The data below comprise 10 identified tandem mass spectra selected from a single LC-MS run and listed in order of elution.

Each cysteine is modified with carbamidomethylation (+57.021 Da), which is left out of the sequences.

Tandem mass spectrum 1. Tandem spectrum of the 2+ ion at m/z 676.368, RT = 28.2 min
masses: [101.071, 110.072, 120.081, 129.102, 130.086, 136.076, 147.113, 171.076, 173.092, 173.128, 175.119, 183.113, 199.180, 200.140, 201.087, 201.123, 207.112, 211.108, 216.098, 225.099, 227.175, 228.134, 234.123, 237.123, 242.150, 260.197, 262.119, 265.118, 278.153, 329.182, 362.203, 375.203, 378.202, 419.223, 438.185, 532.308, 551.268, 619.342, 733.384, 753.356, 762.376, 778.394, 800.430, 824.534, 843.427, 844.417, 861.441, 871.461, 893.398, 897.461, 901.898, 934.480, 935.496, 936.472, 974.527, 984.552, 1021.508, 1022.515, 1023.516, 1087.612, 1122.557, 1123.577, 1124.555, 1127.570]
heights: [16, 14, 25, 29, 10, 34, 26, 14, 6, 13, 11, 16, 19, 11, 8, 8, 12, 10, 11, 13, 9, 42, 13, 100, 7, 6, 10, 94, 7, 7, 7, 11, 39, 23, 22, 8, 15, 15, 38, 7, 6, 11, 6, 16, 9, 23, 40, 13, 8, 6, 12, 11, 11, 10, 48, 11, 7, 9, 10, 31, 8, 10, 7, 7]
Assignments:
mz,ion
147.113,y(1) +K
362.203,y(4) +GSA
419.223,y(5) +G
532.308,y(6) +L
861.441,y(9) +QNS
974.527,y(10) +L
1087.612,y(11) +L
265.118,b(2) +TY
378.202,b(3) +L
619.342,b(5) +LQ
733.384,b(6) +N
129.102,y(1)-H2O
130.086,y(1)-NH3
200.140,y(2)-H2O
201.123,y(2)-NH3
843.427,y(9)-H2O
844.417,y(9)-NH3
237.123,a(2)
199.180,LL-CO internal
216.098,GSA internal
227.175,LL internal
242.150,LQ internal
101.071,imm(Q)
136.076,imm(Y)
First choice: TYLLQNSLGGSAK (99%)
PTMs: none
Explained intensity: 58%
Protein's organism: Homo sapiens
Probably mixed in: LNTSGVQVICMK, 2+, precursor 675.35. Ions: b(2) 228.134, y(2) 278.153, b(3) 329.182, y(3) 438.185, y(4) 551.268, y(6) 778.394, y(8) 934.480, y(10) 1122.557

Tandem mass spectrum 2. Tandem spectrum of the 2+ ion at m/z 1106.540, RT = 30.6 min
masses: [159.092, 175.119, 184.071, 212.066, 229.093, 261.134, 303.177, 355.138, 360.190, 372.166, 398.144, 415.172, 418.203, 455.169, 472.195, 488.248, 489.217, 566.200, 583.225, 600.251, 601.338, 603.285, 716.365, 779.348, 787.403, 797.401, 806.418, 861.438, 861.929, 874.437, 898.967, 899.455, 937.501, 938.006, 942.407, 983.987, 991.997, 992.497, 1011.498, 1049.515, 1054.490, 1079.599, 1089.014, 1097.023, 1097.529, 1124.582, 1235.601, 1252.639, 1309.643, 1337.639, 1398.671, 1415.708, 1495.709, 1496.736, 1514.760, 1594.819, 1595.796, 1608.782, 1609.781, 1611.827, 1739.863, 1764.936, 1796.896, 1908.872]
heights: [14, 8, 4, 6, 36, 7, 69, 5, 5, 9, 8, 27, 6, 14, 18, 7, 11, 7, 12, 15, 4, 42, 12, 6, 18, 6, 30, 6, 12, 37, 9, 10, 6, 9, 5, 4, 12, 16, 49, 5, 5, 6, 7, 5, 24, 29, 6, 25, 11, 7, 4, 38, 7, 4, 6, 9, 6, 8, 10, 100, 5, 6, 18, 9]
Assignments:
mz,ion
175.119,y(1) +R
303.177,y(2) +Q
418.203,y(3) +D
603.285,y(5) +GQ
716.365,y(6) +I
787.403,y(7) +A
874.437,y(8) +S
1011.498,y(9) +H
1124.582,y(10) +L
1252.639,y(11) +Q
1415.708,y(12) +Y
1514.760,y(13) +V
1611.827,y(14) +P
806.418,y(14)++
1739.863,y(15) +Q
1796.896,y(16) +G
991.997,y(17)++ +W
229.093,b(2) +NN
415.172,b(3) +W
472.195,b(4) +G
600.251,b(5) +Q
1337.639,b(11)
1495.709,b(13) +SA
1608.782,b(14) +I
1235.601,y(11)-NH3
1398.671,y(12)-NH3
797.401,y(14)-H2O++
861.438,y(15)-H2O++
861.929,y(15)-NH3++
212.066,b(2)-NH3
398.144,b(3)-NH3
455.169,b(4)-NH3
583.225,b(5)-NH3
779.348,b(7)-NH3
942.407,b(8)-NH3
1309.643,a(11)
1097.023,precursor-H2O++
1097.529,precursor-NH3++
360.190,PVY internal
372.166,WGQ internal
488.248,QPVY internal
601.338,PVYQL internal
159.092,imm(W)
992.497,y(17)++ isotope
1609.781,b(14) isotope
First choice: NNWGQPVYQLHSAIGQDQR as its M+1 isotope (90%)
PTMs: none
Explained intensity: 86%
Protein's organism: Homo sapiens

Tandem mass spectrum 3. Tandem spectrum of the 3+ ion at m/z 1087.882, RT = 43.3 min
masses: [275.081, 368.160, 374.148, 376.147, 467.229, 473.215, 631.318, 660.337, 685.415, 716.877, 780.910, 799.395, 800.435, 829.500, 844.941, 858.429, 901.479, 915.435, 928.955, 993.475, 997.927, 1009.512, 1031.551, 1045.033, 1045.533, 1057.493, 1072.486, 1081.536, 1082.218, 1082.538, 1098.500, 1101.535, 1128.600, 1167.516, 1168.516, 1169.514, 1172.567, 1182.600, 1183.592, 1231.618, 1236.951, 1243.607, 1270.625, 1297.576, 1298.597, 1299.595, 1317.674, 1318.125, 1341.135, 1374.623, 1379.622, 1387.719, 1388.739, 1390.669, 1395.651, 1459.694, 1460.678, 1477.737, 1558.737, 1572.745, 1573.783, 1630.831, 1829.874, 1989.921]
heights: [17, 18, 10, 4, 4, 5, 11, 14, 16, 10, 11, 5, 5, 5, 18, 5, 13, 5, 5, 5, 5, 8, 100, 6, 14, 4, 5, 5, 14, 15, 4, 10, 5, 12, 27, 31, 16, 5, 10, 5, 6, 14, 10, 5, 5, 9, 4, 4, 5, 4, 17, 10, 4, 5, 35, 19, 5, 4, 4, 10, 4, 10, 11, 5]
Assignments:
mz,ion
685.415,y(5)
800.435,y(6) +D
1101.535,y(9) +GED
1172.567,y(10) +A
1243.607,y(11) +A
1459.694,y(13) +SE
1572.745,y(14) +L
1231.618,y(22)++
799.395,b(7)
1182.600,b(11)
660.337,b(12)++ +H
716.877,b(13)++ +I
780.910,b(14)++ +Q
844.941,b(15)++ +Q
901.479,b(16)++ +L
1009.512,b(18)++ +SE
1045.033,b(19)++ +A
1081.536,precursor-H2O+++
1045.533,b(19)++ isotope
First choice: RVEELGDLAQAHIQQLSEAAGEDDHFLIR as its M+1 isotope (90%)
PTMs: none
Explained intensity: 29%
Protein's organism: Homo sapiens

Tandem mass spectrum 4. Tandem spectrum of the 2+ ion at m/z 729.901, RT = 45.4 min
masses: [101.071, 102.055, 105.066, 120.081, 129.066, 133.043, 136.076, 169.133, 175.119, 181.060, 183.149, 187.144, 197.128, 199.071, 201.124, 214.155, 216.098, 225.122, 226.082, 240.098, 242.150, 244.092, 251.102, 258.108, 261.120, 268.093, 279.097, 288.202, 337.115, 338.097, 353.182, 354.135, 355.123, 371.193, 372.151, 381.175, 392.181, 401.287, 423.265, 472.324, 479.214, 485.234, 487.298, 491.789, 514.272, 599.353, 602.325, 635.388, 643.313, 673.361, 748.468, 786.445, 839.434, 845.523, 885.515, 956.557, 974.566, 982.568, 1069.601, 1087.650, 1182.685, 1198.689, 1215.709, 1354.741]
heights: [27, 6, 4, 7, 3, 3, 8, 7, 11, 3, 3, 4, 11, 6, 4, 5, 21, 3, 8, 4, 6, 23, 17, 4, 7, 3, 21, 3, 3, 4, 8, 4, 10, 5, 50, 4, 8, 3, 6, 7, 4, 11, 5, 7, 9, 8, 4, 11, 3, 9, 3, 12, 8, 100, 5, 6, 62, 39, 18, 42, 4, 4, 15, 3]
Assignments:
mz,ion
175.119,y(1) +R
288.202,y(2) +L
401.287,y(3) +L
472.324,y(4) +A
635.388,y(5) +Y
748.468,y(6) +I
845.523,y(7) +P
423.265,y(7)++
974.566,y(8) +E
1087.650,y(9) +I
1215.709,y(10) +Q
244.092,b(2) +NE
372.151,b(3) +Q
485.234,b(4) +I
956.557,y(8)-H2O
1198.689,y(10)-NH3
599.353,y(10)-H2O++
226.082,b(2)-H2O
355.123,b(3)-NH3
216.098,a(2)
214.155,QI-CO internal
240.098,EQ-H2O internal
242.150,QI internal
258.108,EQ internal
353.182,EQI-H2O internal
371.193,EQI internal
101.071,imm(Q)
102.055,imm(E)
136.076,imm(Y)
First choice: NEQIEPIYALLR (99%)
PTMs: none
Explained intensity: 65%
Protein's organism: Homo sapiens
Probably mixed in: DYLSPVLADLAQR, 2+, precursor 730.89. Ions: b(2) 279.097, b(3) 392.181, b(4) 479.214, y(4) 487.298, y(5) 602.325, y(6) 673.361, y(7) 786.445, y(8) 885.515, y(9) 982.568, y(10) 1069.601, y(11) 1182.685

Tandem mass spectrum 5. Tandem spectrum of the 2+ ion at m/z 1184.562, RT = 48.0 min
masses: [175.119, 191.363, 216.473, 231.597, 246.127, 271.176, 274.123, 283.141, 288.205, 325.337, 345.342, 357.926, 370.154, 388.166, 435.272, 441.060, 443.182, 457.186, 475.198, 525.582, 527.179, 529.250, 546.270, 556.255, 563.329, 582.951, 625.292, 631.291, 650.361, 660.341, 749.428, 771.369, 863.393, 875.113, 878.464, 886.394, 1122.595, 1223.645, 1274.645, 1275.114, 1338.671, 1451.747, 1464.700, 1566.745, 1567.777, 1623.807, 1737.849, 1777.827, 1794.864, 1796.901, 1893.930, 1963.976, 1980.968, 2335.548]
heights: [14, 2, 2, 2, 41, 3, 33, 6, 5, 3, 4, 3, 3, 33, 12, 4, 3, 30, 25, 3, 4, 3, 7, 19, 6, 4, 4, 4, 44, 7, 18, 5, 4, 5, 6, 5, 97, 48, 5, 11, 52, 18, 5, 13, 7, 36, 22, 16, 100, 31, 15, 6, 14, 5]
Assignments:
mz,ion
175.119,y(1) +R
288.205,y(2) +L
435.272,y(3) +F
563.329,y(4) +Q
650.361,y(5) +S
749.428,y(6) +V
878.464,y(7) +E
1122.595,y(9) +PF
1223.645,y(10) +T
1338.671,y(11) +D
1451.747,y(12) +I
1623.807,y(14) +GD
1737.849,y(15) +N
1794.864,y(16) +G
1893.930,y(17) +V
1980.968,y(18) +S
274.123,b(2) +CI
388.166,b(3) +N
475.198,b(4) +S
631.291,b(6) +VG
271.176,y(2)-NH3
1777.827,y(16)-NH3
370.154,b(3)-H2O
457.186,b(4)-H2O
556.255,b(5)-H2O
246.127,a(2)
First choice: CINSVGNGDIDTPFEVSQFLR (99%)
PTMs: only the fixed ones
Explained intensity: 81%
Protein's organism: Homo sapiens

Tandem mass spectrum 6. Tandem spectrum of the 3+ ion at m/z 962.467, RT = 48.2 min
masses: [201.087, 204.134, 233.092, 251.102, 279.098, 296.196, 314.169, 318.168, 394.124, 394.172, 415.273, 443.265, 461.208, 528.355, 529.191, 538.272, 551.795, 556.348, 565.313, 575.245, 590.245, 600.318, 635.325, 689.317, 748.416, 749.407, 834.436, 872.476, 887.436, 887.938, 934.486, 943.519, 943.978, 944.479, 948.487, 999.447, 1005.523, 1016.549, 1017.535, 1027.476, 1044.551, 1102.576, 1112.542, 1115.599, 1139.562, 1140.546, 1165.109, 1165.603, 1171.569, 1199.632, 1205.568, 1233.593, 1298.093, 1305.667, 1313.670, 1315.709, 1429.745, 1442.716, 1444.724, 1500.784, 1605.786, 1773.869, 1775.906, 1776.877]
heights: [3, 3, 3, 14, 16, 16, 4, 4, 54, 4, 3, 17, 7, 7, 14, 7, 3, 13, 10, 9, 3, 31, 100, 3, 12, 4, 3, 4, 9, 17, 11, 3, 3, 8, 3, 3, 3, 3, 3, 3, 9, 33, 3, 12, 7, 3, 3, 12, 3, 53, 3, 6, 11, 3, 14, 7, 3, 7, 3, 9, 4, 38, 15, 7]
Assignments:
mz,ion
538.272,y(4)
635.325,y(5) +P
318.168,y(5)++
748.416,y(6) +I
934.486,y(7) +W
1005.523,y(8) +A
1102.576,y(9) +P
551.795,y(9)++
1199.632,y(10) +P
600.318,y(10)++
1313.670,y(11) +N
1442.716,y(12) +E
1605.786,y(13) +Y
1773.869,y(15) +PA
887.436,y(15)++
943.978,y(16)++ +L
1165.109,y(20)++
279.098,b(2) +YD
394.124,b(3) +D
999.447,b(8)
1112.542,b(9) +L
251.102,a(2)
296.196,PVV internal
443.265,PVVF internal
556.348,PVVFL internal
565.313,PPAWI internal
575.245,PAYEN internal
887.938,y(15)++ isotope
First choice: YDDYPVVFLPAYENPPAWIPPHER (99%)
PTMs: none
Explained intensity: 72%
Protein's organism: Homo sapiens

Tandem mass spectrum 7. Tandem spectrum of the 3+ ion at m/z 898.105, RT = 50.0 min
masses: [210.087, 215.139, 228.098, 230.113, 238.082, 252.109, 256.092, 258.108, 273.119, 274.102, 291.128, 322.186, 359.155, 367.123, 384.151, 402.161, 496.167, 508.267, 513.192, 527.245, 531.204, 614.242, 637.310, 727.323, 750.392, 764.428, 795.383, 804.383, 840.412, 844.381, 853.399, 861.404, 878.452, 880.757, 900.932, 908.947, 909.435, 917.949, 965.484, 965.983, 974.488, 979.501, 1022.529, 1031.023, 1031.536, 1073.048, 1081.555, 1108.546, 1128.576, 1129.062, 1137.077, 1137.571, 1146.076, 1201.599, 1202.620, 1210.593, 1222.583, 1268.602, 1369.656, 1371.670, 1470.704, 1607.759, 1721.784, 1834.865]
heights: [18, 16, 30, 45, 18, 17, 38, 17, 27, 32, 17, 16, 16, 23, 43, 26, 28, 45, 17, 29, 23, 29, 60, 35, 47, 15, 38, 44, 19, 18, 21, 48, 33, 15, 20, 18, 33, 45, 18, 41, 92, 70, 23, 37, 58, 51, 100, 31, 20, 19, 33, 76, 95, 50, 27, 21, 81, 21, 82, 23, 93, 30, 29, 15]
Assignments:
mz,ion
322.186,y(2) +FR
508.267,y(3) +W
637.310,y(4) +E
750.392,y(5) +I
878.452,y(6) +Q
979.501,y(7) +T
1108.546,y(8) +E
1369.656,y(10) +FN
1607.759,y(12) +HT
804.383,y(12)++
1721.784,y(13) +N
861.404,y(13)++
1834.865,y(14) +L
917.949,y(14)++
974.488,y(15)++ +L
1031.023,y(16)++ +I
1081.555,y(17)++ +T
1146.076,y(18)++ +E
274.102,b(3) +N[Deamidated]GT
402.161,b(4) +Q
531.204,b(5) +E
1470.704,b(13)
795.383,y(12)-H2O++
908.947,y(14)-H2O++
909.435,y(14)-NH3++
965.484,y(15)-H2O++
965.983,y(15)-NH3++
1022.529,y(16)-NH3++
1073.048,y(17)-NH3++
1137.077,y(18)-H2O++
1137.571,y(18)-NH3++
1201.599,y(19)-NH3++
256.092,b(3)-H2O
384.151,b(4)-H2O
513.192,b(5)-H2O
614.242,b(6)-H2O
727.323,b(7)-H2O
840.412,b(8)-H2O
215.139,TI internal
230.113,TQ internal
252.109,NH internal
258.108,QE internal
359.155,TQE internal
First choice: N[Deamidated]GTQETILLNHTFNETQIEWFR (95%)
PTMs: deamidation on N1
Explained intensity: 76%
Protein's organism: Homo sapiens

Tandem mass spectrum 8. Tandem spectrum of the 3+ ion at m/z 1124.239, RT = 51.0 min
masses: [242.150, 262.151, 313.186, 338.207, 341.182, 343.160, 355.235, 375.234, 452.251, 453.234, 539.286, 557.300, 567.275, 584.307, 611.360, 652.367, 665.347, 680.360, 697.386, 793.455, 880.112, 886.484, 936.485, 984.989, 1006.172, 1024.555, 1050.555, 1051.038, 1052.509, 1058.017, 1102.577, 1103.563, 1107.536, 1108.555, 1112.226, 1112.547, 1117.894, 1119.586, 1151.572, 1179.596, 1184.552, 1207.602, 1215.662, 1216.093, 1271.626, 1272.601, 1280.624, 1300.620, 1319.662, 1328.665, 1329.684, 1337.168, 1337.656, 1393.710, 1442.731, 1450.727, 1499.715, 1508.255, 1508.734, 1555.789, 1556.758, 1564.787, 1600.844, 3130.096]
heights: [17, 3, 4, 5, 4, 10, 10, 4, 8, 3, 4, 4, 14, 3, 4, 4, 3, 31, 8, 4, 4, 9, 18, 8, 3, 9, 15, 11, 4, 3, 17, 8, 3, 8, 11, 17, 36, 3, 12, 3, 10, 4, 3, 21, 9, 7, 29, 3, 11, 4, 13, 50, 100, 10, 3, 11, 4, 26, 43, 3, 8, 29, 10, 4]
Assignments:
mz,ion
262.151,y(2) +SR
375.234,y(3) +I
611.360,y(5) +HV
886.484,y(7) +FQ
1102.577,y(9) +SE
1215.662,y(10) +L
1329.684,y(11) +N
665.347,y(11)++
1600.844,y(14) +GTI
936.485,y(16)++ +RD
1050.555,y(18)++ +ID
1151.572,y(20)++ +SD
1216.093,y(21)++ +E
1280.624,y(22)++ +E
1337.168,y(23)++ +L
1393.710,y(24)++ +I
1450.727,y(25)++ +N
1508.255,y(26)++ +D
1564.787,y(27)++ +I
242.150,b(2) +QL
355.235,b(3) +I
584.307,b(5) +DN
697.386,b(6) +I
984.989,y(17)-H2O++
1207.602,y(21)-NH3++
1271.626,y(22)-H2O++
1328.665,y(23)-NH3++
1499.715,y(26)-NH3++
1555.789,y(27)-H2O++
338.207,b(3)-NH3
452.251,b(4)-H2O
453.234,b(4)-NH3
567.275,b(5)-NH3
680.360,b(6)-NH3
793.455,b(7)-NH3
1117.894,precursor-H2O+++
343.160,IDN internal
First choice: QLIDNILEESDIDRDGTINLSEFQHVISR as its M+1 isotope (90%)
PTMs: none
Explained intensity: 61%
Protein's organism: Homo sapiens

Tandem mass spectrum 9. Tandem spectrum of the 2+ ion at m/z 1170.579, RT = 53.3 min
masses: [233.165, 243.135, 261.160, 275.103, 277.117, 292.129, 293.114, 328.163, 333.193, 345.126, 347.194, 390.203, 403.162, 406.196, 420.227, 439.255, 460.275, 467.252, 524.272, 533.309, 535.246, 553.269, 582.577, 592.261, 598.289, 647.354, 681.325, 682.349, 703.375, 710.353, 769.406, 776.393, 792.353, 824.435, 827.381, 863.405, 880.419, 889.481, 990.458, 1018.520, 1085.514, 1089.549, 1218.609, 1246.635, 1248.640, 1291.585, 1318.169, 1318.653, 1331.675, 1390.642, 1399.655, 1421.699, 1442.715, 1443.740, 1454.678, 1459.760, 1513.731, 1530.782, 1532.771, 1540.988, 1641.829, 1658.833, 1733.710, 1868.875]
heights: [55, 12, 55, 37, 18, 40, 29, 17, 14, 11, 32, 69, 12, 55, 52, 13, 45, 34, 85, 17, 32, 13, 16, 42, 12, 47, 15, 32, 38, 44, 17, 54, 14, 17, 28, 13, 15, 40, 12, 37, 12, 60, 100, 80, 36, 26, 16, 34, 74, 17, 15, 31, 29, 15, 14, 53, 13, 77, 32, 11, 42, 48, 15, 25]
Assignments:
mz,ion
333.193,y(2) +WK
420.227,y(3) +S
533.309,y(4) +L
647.354,y(5) +N
776.393,y(6) +E
889.481,y(7) +I
1018.520,y(8) +E
1089.549,y(9) +A
1218.609,y(10) +E
1331.675,y(11) +L
1459.760,y(12) +Q
1530.782,y(13) +A
1658.833,y(14) +Q
261.160,b(2) +LF
390.203,b(3) +E
553.269,b(4) +Y
681.325,b(5) +Q
880.419,b(7) +QA
1442.715,y(12)-NH3
1513.731,y(13)-NH3
1641.829,y(14)-NH3
535.246,b(4)-H2O
792.353,b(6)-NH3
863.405,b(7)-NH3
990.458,b(8)-H2O
233.165,a(2)
243.135,LE internal
275.103,EY-H2O internal
277.117,FE internal
292.129,YQ internal
293.114,EY internal
328.163,QQA internal
First choice: LFEYQQAQLEAEIENLSWK as its M+1 isotope (90%)
PTMs: none
Explained intensity: 57%
Protein's organism: Homo sapiens

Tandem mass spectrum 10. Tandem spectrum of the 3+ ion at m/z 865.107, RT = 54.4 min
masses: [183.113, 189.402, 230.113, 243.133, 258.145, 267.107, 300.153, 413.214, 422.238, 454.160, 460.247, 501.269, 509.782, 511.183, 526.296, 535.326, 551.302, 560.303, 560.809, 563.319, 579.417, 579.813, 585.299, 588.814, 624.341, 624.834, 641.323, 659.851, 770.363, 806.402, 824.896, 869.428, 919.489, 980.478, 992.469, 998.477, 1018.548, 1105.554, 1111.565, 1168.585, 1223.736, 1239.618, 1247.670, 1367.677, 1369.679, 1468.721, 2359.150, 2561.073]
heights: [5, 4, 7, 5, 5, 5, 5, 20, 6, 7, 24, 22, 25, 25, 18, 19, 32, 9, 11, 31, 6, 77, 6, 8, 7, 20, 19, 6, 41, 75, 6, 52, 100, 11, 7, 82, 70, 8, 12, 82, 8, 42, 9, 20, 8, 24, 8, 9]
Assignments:
mz,ion
413.214,y(3) +HEK
526.296,y(4) +L
641.323,y(5) +D
770.363,y(6) +E
869.428,y(7) +V
998.477,y(8) +E
1111.565,y(9) +L
1168.585,y(10) +G
1239.618,y(11) +A
1367.677,y(13) +GA
1468.721,y(14) +T
258.145,y(2)-H2O
230.113,TGA internal
300.153,GLE internal
First choice: [Acetyl]-QAAMILNELVTGAAGLEVEDLHEK (90%)
PTMs: acetylation on the N-terminus
Explained intensity: 39%
Protein's organism: Homo sapiens

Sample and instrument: The specimen is from Homo sapiens. Conditions of this sample: run type: fraction series; strain: Hep3B; material: cells; health: hepatocellular carcinoma; method: Q Exactive, data-dependent LC-MS/MS; fraction: fraction 10. These are HCD spectra.